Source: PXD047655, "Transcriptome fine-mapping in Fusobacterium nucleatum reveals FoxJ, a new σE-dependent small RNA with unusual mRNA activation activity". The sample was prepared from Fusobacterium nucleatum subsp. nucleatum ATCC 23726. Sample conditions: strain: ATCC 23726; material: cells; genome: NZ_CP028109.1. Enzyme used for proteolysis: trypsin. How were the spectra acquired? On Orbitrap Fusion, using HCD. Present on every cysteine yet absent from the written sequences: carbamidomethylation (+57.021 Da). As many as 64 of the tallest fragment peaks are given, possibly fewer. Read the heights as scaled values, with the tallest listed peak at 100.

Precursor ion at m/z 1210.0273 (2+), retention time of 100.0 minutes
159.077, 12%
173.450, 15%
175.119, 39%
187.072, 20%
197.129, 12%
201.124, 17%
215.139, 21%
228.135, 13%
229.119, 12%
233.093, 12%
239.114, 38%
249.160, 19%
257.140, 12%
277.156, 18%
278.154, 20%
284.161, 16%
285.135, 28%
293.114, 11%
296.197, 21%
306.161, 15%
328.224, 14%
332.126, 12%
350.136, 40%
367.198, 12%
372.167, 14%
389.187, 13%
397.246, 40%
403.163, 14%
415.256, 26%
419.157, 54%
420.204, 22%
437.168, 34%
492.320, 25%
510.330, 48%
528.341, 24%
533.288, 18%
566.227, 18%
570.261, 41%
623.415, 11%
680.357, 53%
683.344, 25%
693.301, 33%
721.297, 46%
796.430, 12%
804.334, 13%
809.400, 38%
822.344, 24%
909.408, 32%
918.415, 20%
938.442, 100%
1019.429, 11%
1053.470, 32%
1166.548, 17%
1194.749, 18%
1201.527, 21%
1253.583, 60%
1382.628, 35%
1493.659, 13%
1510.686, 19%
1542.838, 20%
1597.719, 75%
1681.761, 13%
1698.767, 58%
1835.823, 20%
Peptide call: DAYSFHTSQESLDEEFLNMR (99%)
Modifications: none | Mass error: -1.4 ppm | Explained intensity: 69% | Backbone bonds with an ion: 18 of 19 | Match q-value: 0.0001 | Taxon: Fusobacterium nucleatum | Neutral mass: 2418.040 Da | Residues whose order the peaks leave open: D1-A2
Fragment matches: 938.442 is y7, 1597.719 is y13, 1253.583 is y10, 1698.767 is y14, 419.157 is b4-18, 680.357 is y5, 721.297 is b6, 350.136 is b3, 175.119 is y1, 239.114 is internal HT, 809.400 is y6, 1382.628 is y11, 437.168 is b4, 693.301 is a6, 909.408 is y15-18^2, 1053.470 is y8, 285.135 is internal FH, 822.344 is b7, 420.204 is y3, 1201.527 is p-17^2, 187.072 is b2, 918.415 is y15^2, 1835.823 is y15, 1510.686 is y12, 566.227 is b5-18, 533.288 is y4, 1166.548 is y9, 201.124 is internal SL, 306.161 is y2, 372.167 is internal SFH, 804.334 is b7-18, 228.135 is internal LN, 1493.659 is y12-17, 257.140 is internal FH-28, 159.077 is a2, 332.126 is b3-18, 229.119 is internal LD, 1019.429 is b9-18